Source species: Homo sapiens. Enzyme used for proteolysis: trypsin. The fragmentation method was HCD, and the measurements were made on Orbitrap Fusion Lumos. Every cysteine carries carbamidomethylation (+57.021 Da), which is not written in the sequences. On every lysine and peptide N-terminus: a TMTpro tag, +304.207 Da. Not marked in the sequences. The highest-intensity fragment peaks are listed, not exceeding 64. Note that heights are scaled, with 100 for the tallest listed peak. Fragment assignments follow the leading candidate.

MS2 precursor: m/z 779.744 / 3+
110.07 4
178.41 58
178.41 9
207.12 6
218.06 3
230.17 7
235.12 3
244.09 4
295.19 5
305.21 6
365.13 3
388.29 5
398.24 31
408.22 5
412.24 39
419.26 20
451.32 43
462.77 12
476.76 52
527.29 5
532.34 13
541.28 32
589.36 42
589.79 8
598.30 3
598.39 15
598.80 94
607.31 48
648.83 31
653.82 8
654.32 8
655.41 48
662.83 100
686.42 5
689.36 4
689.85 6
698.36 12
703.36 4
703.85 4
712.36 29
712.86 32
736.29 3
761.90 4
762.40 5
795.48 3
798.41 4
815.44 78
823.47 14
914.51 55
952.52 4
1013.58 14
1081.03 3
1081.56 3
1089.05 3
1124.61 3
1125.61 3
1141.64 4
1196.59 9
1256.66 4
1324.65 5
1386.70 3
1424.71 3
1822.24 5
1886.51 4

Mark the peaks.
662.83 b9++ | 598.80 b8++ | 815.44 y4 | 914.51 y5 | 476.76 b6++ | 655.41 y3 | 451.32 y1 | 589.36 b3 | 412.24 b5++ | 541.28 b7++ | 712.86 b10++ isotope | 712.36 b10++ | 419.26 b1 | 598.39 y2 | 823.47 b5 | 1013.58 y6 | 532.34 b2 | 1196.59 b8 | 654.32 b9-NH3++ | 653.82 b9-H2O++ | 589.79 b8-H2O++ | 305.21 cleaved tag | 207.12 int PH-CO | 1324.65 b9 | 762.40 b11++ isotope | 686.42 b4 | 408.22 y4++ | 703.85 b10-NH3++ | 952.52 b6 | 110.07 Imm-H | 761.90 b11++ | 703.36 b10-H2O++ | 798.41 y4-NH3 | 1141.64 y7 | 1256.66 y8 | 244.09 int DQ | 736.29 int PHEEDQ | 235.12 int PH | 1081.56 b7 | 1125.61 y7-NH3 isotope | 795.48 a5 | 218.06 int CG | 365.13 int CGF | 1124.61 y7-NH3

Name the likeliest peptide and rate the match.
{"NLGPHEEDQVVCGFK": 0.99}

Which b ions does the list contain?
b1, b2, b3, b4, b5, b6, b7, b8, b9, b10 and b11.

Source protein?
ERBB receptor feedback inhibitor 1 (ERRFI1, Q9UJM3), residues 102 to 116.

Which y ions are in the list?
y1, y2, y3, y4, y5, y6, y7 and y8.